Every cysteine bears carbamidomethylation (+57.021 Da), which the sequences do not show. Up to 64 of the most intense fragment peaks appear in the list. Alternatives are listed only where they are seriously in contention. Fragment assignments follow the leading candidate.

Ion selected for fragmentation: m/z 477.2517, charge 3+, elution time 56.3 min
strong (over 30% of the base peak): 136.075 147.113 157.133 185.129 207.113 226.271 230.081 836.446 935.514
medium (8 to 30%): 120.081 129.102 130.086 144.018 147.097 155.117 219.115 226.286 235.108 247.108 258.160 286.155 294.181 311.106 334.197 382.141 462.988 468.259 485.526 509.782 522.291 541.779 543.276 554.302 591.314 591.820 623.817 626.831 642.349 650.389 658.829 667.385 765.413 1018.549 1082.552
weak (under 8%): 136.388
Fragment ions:
120.081 → immonium F
129.102 → y1-H2O
130.086 → y1-NH3
136.075 → immonium Y
147.113 → y1
157.133 → a2
185.129 → b2
207.113 → internal AY-CO
219.115 → internal M(+15.99)V-CO
235.108 → internal AY
247.108 → internal M(+15.99)V
294.181 → y2
311.106 → internal YM(+15.99)
382.141 → internal AYM(+15.99)
468.259 → y8^2
509.782 → y9-CH4SO^2
522.291 → y4
541.779 → y9^2
626.831 → y11-CH4SO^2
650.389 → y5
658.829 → y11^2
765.413 → y6
836.446 → y7
935.514 → y8
1018.549 → y9-CH4SO
1082.552 → y9
Putative IDs:
- LAYM(+15.99)VADKEVFK (0.99)
Mods: oxidation on M4
Formula: C66H104N14O19S
Error: +0.7 ppm

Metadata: Organisms in this study: Synechocystis sp. PCC 6803 and Chlamydomonas reinhardtii. Sample conditions: extract: co-immunoprecipitation eluate, in-gel trypsin digest. Digestion of the proteins employed trypsin. Fragmentation method: HCD.